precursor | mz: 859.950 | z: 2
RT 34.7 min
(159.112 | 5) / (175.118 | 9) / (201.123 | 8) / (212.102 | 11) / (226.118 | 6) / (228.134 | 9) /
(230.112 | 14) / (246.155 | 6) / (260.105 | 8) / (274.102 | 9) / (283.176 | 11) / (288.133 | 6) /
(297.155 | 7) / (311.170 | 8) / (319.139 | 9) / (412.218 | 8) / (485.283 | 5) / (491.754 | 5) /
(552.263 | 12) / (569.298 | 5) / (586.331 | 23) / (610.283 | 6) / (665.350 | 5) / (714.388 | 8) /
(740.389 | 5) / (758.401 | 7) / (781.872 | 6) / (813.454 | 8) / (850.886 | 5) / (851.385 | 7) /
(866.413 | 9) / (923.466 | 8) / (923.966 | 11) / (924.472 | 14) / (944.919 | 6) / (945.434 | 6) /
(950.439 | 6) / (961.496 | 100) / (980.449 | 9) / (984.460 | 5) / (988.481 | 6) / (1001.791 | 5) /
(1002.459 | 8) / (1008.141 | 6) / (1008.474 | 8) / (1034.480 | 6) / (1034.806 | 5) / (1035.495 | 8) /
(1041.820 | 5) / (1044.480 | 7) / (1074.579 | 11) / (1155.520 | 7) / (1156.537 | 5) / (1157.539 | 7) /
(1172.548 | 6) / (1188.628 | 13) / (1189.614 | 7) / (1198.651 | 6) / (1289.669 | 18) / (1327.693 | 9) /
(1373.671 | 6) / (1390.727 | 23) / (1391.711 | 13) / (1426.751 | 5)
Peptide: AGTVTTNIPQAIEEFK
Assignment confidence: very high
Molecular formula: C76H123N19O26
Monoisotopic mass: 1717.8887 Da
Neutral mass: 1717.885 Da
Assigned peaks: 552.26 y4+ | 665.35 y5+ | 961.50 y8+ | 1074.58 y9+ | 1188.63 y10+ | 1289.67 y11+ | 1390.73 y12+ | 230.11 b3+ | 758.40 b8+ | 212.10 b3-H2O+ | 311.17 b4-H2O+ | 412.22 b5-H2O+ | 740.39 b8-H2O+ | 297.16 int. PQA

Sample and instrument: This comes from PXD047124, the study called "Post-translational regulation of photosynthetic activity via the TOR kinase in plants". The sample under study is from Nicotiana benthamiana. Recorded for this sample: material: leaf; treatment: vehicle (DMSO). Proteins were cut into peptides with trypsin. Recorded with HCD fragmentation (instrument: Q Exactive).